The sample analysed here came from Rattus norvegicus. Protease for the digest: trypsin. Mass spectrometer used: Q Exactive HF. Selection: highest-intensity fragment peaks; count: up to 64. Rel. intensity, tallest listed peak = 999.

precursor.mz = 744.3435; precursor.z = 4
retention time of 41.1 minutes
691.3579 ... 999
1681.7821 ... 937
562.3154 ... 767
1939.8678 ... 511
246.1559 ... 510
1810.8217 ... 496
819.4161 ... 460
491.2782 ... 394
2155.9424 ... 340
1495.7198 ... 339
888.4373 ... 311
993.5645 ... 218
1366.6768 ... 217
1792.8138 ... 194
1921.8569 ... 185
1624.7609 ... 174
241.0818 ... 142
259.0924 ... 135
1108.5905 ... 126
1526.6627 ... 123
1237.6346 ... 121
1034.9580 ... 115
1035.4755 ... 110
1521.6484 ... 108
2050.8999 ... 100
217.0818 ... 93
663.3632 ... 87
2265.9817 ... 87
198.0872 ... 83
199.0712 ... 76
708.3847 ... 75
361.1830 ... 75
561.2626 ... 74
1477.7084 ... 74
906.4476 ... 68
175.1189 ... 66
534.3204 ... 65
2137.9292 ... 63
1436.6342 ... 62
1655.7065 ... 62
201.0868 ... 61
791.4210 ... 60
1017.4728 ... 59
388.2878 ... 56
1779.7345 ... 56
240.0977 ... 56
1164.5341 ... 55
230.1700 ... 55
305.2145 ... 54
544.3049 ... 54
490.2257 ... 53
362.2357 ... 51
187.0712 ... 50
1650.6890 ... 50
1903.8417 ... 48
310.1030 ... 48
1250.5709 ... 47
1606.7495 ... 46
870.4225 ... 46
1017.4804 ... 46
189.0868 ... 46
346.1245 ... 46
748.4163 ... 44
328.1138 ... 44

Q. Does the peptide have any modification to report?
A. Yes, this peptide has a TMTpro tag on the N-terminus and a TMTpro tag on K16.

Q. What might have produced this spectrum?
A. (tmtpro)-GEAEQSEEEGEEEEDK(tmtpro)AEDAR, 99%

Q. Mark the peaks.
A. 175.1189 = y1; 246.1559 = y2; 361.1830 = y3; 490.2257 = y4; 561.2626 = y5; 993.5645 = y6; 1108.5905 = y7; 1237.6346 = y8; 1366.6768 = y9; 1495.7198 = y10; 1624.7609 = y11; 1681.7821 = y12; 1810.8217 = y13; 1939.8678 = y14; 1034.9580 = y15++; 2155.9424 = y16; 362.2357 = b1; 491.2782 = b2; 562.3154 = b3; 691.3579 = b4; 819.4161 = b5; 906.4476 = b6; 1164.5341 = b8; 1477.7084 = y10-H2O; 1606.7495 = y11-H2O; 1792.8138 = y13-H2O; 1921.8569 = y14-H2O; 2050.8999 = y15-H2O; 2137.9292 = y16-H2O; 2265.9817 = y17-H2O; 544.3049 = b3-H2O; 888.4373 = b6-H2O; 1017.4804 = b7-H2O; 534.3204 = a3; 663.3632 = a4; 791.4210 = a5; 187.0712 = int EG; 189.0868 = int SE-CO; 199.0712 = int SE-H2O; 201.0868 = int EA; 217.0818 = int SE; 241.0818 = int EE-H2O; 259.0924 = int EE; 328.1138 = int SEE-H2O; 346.1245 = int SEE; 748.4163 = int EDK(tmtpro)A; 305.2145 = tag ion

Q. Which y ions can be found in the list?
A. y1, y2, y3, y4, y5, y6, y7, y8, y9, y10, y11, y12, y13, y14, y15 and y16.

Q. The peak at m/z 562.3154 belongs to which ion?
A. m/z 562.3154: b3, the first 3 residues (GEA), charge 1+.